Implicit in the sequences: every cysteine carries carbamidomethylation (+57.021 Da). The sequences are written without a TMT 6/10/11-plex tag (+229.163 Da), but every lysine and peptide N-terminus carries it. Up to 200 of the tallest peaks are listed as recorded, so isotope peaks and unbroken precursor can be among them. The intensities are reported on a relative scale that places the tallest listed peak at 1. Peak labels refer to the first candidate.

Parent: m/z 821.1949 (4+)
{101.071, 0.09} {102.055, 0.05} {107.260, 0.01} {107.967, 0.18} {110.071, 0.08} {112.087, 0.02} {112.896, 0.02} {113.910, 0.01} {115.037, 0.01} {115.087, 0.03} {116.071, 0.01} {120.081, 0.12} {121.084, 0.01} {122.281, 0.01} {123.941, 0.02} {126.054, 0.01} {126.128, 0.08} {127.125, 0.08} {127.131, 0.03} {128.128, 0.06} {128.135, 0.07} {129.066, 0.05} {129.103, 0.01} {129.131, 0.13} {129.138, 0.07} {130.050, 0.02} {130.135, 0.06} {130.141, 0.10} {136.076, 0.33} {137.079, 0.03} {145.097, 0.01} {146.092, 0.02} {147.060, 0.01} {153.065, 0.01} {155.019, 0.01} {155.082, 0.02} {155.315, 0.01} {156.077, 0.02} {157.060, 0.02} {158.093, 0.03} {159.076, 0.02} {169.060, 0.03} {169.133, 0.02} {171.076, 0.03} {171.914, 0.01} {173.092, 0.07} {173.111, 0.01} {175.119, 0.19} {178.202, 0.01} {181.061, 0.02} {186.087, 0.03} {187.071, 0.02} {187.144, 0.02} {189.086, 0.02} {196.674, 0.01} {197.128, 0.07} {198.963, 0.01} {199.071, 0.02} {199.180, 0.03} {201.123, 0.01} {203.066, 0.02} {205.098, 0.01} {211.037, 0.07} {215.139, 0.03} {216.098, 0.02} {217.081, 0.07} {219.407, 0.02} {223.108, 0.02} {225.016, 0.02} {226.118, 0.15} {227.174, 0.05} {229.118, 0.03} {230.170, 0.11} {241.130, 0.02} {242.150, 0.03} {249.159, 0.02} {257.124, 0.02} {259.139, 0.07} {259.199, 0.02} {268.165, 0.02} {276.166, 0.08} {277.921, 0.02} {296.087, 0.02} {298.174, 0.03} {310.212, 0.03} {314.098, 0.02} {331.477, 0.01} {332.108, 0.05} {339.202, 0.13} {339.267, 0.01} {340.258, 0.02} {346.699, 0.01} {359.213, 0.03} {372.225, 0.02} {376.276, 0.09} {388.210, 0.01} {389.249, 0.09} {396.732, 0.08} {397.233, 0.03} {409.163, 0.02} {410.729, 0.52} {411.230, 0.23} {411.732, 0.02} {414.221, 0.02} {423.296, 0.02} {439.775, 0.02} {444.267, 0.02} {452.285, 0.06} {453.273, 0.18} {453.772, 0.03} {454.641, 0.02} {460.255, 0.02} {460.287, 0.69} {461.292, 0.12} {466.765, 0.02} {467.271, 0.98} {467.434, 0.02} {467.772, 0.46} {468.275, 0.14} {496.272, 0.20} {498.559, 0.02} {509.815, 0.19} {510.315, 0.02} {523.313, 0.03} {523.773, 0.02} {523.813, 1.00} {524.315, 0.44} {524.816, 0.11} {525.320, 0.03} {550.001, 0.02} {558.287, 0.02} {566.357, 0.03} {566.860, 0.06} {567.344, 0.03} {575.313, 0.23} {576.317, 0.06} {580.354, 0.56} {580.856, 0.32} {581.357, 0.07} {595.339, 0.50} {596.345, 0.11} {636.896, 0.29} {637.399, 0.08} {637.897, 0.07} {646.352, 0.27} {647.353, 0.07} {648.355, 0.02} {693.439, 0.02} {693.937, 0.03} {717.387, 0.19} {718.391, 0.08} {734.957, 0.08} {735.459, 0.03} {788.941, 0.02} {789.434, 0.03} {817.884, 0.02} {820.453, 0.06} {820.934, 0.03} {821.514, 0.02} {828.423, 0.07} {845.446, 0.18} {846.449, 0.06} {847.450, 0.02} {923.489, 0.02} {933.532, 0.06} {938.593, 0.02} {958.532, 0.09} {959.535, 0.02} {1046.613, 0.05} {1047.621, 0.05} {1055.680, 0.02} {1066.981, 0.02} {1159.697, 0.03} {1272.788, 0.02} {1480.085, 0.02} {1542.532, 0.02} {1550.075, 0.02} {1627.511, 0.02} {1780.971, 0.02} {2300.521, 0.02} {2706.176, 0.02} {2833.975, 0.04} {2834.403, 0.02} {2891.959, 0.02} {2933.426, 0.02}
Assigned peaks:
523.813 → b7^2+
467.271 → b6^2+
460.287 → y4
580.354 → b8^2+
410.729 → b5^2+
595.339 → b3
467.772 → b6^2+ 13C
524.315 → b7^2+ 13C
136.076 → imm. Y
580.856 → b8^2+ 13C
636.896 → b9^2+
646.352 → y6
575.313 → y5
411.230 → b5^2+ 13C
496.272 → b2
717.387 → y7
175.119 → y1
845.446 → y8
226.118 → PQ internal
468.275 → b6^2+ 13C2
339.202 → PQL internal
129.131 → reporter
461.292 → y4 13C
596.345 → b3 13C
524.816 → b7^2+ 13C2
230.170 → tag ion
130.141 → reporter
958.532 → y9
101.071 → imm. Q
389.249 → y3
127.125 → reporter
637.399 → b9^2+ 13C
276.166 → y2
718.391 → y7 13C
110.071 → imm. H
734.957 → b11-H2O^2+
126.128 → reporter
259.139 → y2-NH3
197.128 → VP internal
581.357 → b8^2+ 13C2
828.423 → y8-NH3
217.081 → SE internal
128.135 → reporter
637.897 → b9^2+ 13C2
129.138 → reporter
173.092 → TA internal
647.353 → y6 13C
576.317 → y5 13C
452.285 → PQLL internal
130.135 → reporter
128.128 → reporter
846.449 → y8 13C
933.532 → b6
102.055 → imm. E
129.066 → AG internal
1046.613 → b7
1047.621 → b7 13C
332.108 → SED internal
227.174 → LL internal
127.131 → reporter
242.150 → QL internal
567.344 → a3
359.213 → b1
186.087 → GQ internal
525.320 → b7^2+ 13C3
199.180 → LL-CO internal
137.079 → imm. Y 13C
693.937 → b10^2+ 13C
1159.697 → b8
298.174 → b3^2+
158.093 → y1-NH3
215.139 → LT internal
735.459 → b11-H2O^2+ 13C
847.450 → y8 13C2
187.144 → LT-CO internal
959.535 → y9 13C
216.098 → QS internal
187.071 → AN(deam) internal
414.221 → y8-H2O^2+
203.066 → DS internal
558.287 → y5-NH3
189.086 → SE-CO internal
340.258 → LLL internal
372.225 → y3-NH3
155.082 → TA-H2O internal
314.098 → SED-H2O internal
257.124 → AGQ internal
199.071 → SE-H2O internal
411.732 → b5^2+ 13C2
693.439 → b10^2+
648.355 → y6 13C2
1272.788 → b9
112.087 → imm. R-NH3
159.076 → AN(deam)-CO internal
169.133 → VP-CO internal
145.097 → TA-CO internal
346.699 → b4^2+
Ranking:
1. EHVPQLLLLLTAGQSEDSYLQAAN(deam)ALTR | 0.99
Mods: deamidation on N24
Precursor mass error: -0.0 ppm
Bonds covered: 19 of 27
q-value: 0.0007
Species: Homo sapiens
Order not shown by the fragments: T11-Y19

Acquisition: Material from Homo sapiens was analysed. The sample: run type: fraction series; material: corneal stroma tissue (surgical lenticule); clinical group: myopia; tmt channels: low myopia (3 pools) and high myopia (3 pools); fraction: fraction 11. The proteins had been digested by trypsin. These are HCD spectra acquired on Q Exactive.